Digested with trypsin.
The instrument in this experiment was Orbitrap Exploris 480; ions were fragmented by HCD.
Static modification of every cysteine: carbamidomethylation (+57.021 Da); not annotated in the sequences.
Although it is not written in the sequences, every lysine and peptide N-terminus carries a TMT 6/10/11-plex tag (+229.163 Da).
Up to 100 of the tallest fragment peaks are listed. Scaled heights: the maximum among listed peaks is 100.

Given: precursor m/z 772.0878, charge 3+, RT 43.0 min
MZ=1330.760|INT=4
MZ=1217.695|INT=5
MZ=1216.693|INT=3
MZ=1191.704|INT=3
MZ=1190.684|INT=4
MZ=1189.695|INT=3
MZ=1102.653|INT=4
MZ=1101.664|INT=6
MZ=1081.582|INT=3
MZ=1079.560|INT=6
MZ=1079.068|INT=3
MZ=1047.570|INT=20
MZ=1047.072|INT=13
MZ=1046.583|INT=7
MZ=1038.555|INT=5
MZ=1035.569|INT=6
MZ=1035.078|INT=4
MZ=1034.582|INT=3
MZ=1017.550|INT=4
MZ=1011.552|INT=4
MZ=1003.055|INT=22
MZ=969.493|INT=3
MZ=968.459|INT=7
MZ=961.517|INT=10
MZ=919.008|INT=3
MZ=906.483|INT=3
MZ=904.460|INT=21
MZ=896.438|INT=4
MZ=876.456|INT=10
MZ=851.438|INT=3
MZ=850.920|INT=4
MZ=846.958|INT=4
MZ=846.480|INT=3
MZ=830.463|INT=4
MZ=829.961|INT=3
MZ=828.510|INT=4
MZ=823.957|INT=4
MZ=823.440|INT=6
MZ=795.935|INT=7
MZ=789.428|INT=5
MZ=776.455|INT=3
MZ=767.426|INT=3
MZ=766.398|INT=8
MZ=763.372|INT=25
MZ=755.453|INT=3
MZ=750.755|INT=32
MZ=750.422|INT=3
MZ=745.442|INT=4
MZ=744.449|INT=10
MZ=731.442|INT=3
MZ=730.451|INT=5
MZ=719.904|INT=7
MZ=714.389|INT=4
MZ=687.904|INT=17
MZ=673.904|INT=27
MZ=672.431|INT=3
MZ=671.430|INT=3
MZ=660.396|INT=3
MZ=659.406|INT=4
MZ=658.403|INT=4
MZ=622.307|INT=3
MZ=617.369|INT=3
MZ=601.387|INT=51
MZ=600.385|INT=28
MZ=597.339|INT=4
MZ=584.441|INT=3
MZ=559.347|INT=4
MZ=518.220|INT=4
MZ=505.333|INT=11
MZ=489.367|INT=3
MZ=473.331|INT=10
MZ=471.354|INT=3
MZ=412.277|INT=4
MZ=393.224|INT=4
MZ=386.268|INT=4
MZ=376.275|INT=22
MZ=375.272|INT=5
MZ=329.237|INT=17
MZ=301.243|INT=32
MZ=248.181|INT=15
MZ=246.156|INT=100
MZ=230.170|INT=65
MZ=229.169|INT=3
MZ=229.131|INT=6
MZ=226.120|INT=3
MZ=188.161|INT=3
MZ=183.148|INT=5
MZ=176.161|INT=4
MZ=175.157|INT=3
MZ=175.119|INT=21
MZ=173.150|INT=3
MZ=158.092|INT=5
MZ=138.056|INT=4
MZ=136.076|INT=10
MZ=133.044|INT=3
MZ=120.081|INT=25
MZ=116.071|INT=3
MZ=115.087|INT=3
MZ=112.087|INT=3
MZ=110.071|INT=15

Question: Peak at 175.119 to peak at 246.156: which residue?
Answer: A difference of 71.037 is observed; it matches alanine (A), residue mass 71.037.

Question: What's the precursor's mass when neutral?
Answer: The expression (m/z − 1.00728) × 3 evaluates to 2313.242 Da.

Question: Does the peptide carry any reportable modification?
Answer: Yes. Mods: oxidation on M2.

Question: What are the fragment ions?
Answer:
246.156  y2
230.170  cleaved tag
750.755  p-CH4SO+++
301.243  a1
673.904  y10++
763.372  y7
120.081  imm. F
175.119  y1
904.460  b6-CH4SO
329.237  b1
876.456  y8
719.904  b8++
795.935  y12++
968.459  b6
229.131  y2-NH3
158.092  y1-NH3
412.277  b2-CH4SO
559.347  b3-CH4SO
1017.550  b7-CH4SO
660.396  b4-CH4SO
112.087  imm. R-NH3
1216.693  y9-NH3

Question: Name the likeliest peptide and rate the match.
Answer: {"VM(ox)FTEDLKLPASFDAR": "99%"}